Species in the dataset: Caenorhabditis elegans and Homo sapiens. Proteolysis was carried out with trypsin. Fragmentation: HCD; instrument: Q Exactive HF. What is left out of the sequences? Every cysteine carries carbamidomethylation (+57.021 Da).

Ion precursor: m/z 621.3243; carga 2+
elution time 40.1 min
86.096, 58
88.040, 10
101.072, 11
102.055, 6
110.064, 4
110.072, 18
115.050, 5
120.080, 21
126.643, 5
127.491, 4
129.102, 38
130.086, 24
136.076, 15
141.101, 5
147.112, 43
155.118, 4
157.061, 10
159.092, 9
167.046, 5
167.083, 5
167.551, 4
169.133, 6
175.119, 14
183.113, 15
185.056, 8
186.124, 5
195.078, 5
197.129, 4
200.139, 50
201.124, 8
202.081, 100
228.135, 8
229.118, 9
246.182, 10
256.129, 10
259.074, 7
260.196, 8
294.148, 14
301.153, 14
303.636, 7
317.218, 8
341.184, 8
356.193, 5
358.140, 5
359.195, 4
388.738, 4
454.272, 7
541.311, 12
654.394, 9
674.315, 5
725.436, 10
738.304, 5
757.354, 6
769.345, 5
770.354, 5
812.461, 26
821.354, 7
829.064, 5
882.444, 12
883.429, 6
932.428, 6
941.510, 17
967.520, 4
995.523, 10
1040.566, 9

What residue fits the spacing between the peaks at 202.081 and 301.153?
Observed 99.072, residue mass 99.068, matched to valine (V).

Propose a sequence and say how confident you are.
SNVESALSHGLK [99%]

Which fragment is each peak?
  147.112 y1
  260.196 y2
  317.218 y3
  454.272 y4
  541.311 y5
  654.394 y6
  725.436 y7
  812.461 y8
  941.510 y9
  1040.566 y10
  202.081 b2
  301.153 b3
  129.102 y1-H2O
  130.086 y1-NH3
  185.056 b2-NH3
  770.354 b8-H2O
  183.113 LS-H2O internal
  201.124 LS internal
  229.118 VE internal
  359.195 SALS internal
  86.096 immonium L/I
  102.055 immonium E
  110.072 immonium H

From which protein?
Nucleolar protein 8 (NOL8, Q76FK4, Homo sapiens), residues 432 to 443.

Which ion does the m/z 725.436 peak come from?
That peak, m/z 725.436, is y7: the last 7 residues (ALSHGLK), charge 1+.